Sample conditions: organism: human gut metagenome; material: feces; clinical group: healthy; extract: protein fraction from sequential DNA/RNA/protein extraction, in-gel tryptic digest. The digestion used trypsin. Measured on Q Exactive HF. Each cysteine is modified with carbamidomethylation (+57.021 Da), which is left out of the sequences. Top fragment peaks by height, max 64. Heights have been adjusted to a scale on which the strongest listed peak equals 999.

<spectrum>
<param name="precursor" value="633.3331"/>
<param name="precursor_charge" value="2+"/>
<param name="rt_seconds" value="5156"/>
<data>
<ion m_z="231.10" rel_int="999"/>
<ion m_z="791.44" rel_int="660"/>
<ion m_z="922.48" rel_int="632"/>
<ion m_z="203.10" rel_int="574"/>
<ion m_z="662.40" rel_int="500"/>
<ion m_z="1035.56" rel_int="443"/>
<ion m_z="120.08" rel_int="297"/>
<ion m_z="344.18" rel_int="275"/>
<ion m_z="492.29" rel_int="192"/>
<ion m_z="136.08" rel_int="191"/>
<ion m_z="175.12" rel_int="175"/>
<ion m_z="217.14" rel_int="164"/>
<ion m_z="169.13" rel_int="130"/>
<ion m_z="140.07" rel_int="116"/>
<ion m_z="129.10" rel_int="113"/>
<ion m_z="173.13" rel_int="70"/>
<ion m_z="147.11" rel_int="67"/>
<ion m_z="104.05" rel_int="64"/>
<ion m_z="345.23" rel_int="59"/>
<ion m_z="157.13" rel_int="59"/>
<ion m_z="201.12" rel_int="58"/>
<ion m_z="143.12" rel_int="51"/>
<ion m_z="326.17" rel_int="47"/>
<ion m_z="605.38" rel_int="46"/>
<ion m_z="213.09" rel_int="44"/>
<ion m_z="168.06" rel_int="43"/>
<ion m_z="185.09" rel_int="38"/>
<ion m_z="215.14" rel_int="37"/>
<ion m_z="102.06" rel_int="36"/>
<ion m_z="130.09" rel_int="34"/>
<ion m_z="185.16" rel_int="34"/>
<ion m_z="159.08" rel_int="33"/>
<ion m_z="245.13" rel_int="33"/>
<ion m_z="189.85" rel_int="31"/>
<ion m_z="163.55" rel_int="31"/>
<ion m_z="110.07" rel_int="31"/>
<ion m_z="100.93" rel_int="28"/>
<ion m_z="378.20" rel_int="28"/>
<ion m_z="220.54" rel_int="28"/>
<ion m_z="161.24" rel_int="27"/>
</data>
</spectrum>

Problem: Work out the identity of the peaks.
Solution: 175.12 y1 +R, 345.23 y3 +GL, 492.29 y4 +F, 605.38 y5 +I, 662.40 y6 +G, 791.44 y7 +E, 922.48 y8 +M, 1035.56 y9 +L, 231.10 b2 +TE, 344.18 b3 +L, 213.09 b2-18, 326.17 b3-18, 203.10 a2, 217.14 int(LM-28), 245.13 int(LM), 102.06 Imm-E, 104.05 Imm-M, 120.08 Imm-F

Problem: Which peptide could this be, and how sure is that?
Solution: TELMEGIFGLR
Conf.: very high, 99%
Could also be: none

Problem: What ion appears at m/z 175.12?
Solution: For m/z 175.12, the assignment is y1: the last residue (R), charge 1+.

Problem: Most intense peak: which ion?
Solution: The m/z 231.10 peak is b2, meaning the first 2 residues (TE), charge 1+.